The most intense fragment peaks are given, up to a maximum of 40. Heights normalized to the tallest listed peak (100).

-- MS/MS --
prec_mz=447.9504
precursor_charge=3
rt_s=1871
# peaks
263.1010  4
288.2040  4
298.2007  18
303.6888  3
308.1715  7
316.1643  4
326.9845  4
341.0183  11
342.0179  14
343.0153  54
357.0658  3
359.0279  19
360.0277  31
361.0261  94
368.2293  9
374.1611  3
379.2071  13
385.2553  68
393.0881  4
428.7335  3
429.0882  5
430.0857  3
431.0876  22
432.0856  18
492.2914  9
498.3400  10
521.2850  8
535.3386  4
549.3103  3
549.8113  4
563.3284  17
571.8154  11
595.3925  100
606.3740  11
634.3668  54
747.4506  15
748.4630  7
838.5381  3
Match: GIHAIAALPLPIR
Confidence in the match: secure, 99%
Molecular formula: C63H108N18O14
Monoisotopic mass: 1340.8292 Da
Share of listed intensity explained: 50%
Backbone bonds with an ion: 9 of 12
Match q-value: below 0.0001
Observed mass: 1340.829 Da
Order taken from the database: G1-H3, I12-R13
Annotated peaks:
288.2040 → y2
385.2553 → y3
498.3400 → y4
595.3925 → y5
298.2007 → y5++
308.1715 → b3
379.2071 → b4
492.2914 → b5
563.3284 → b6
634.3668 → b7
747.4506 → b8
368.2293 → y3-NH3
535.3386 → a6
606.3740 → a7

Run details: This one is from Myxococcus xanthus DK 1622. Sample details: strain: DK1622 background; material: cells. Digestion of the proteins employed trypsin. How were the spectra acquired? On Orbitrap Exploris 480, using HCD.